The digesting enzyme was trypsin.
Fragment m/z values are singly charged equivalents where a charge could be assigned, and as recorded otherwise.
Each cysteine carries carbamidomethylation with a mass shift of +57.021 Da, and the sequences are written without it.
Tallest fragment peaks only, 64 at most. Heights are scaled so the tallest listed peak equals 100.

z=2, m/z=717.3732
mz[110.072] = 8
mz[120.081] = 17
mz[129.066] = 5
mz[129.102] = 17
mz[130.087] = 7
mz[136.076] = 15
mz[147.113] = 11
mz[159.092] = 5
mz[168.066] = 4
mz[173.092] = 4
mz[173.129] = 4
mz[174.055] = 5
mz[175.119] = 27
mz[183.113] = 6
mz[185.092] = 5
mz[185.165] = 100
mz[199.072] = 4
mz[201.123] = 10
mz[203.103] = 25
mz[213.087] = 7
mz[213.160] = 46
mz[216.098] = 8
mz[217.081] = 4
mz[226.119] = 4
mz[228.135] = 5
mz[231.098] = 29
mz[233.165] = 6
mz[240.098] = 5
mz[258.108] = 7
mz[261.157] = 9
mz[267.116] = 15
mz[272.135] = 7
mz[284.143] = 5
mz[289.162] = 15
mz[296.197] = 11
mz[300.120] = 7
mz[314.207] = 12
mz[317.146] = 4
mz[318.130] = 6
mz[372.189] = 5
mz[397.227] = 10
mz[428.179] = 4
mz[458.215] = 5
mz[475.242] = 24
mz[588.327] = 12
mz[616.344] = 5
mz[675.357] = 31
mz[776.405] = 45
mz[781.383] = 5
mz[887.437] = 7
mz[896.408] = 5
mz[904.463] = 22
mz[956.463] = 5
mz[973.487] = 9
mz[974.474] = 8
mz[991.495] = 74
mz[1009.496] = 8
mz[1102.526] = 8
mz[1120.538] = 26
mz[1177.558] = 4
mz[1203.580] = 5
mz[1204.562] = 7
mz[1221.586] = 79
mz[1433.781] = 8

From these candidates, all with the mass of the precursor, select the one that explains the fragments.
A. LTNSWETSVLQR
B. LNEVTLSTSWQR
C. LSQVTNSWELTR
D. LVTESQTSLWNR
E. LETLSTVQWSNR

D fits best. Compare the matched b and y ions: 1 for A, 2 for B, 2 for C, 12 for D and 2 for E.

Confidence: 0.99
Peak identities: 159.092 [immonium W]; 173.129 [int VT-CO]; 175.119 [y1]; 183.113 [int VT-H2O]; 185.165 [a2]; 199.072 [int ES-H2O]; 201.123 [int VT]; 203.103 [int TE-CO]; 213.087 [int TE-H2O]; 213.160 [b2]; 216.098 [int SQ]; 217.081 [int ES]; 231.098 [int TE]; 272.135 [y2-NH3]; 289.162 [y2]; 296.197 [b3-H2O]; 300.120 [int TES-H2O]; 314.207 [b3]; 317.146 [int SQT]; 318.130 [int TES]; 458.215 [y3-NH3]; 475.242 [y3]; 588.327 [y4]; 675.357 [y5]; 776.405 [y6]; 887.437 [y7-NH3]; 904.463 [y7]; 973.487 [y8-H2O]; 974.474 [y8-NH3]; 991.495 [y8]; 1102.526 [y9-H2O]; 1120.538 [y9]; 1203.580 [y10-H2O]; 1204.562 [y10-NH3]; 1221.586 [y10]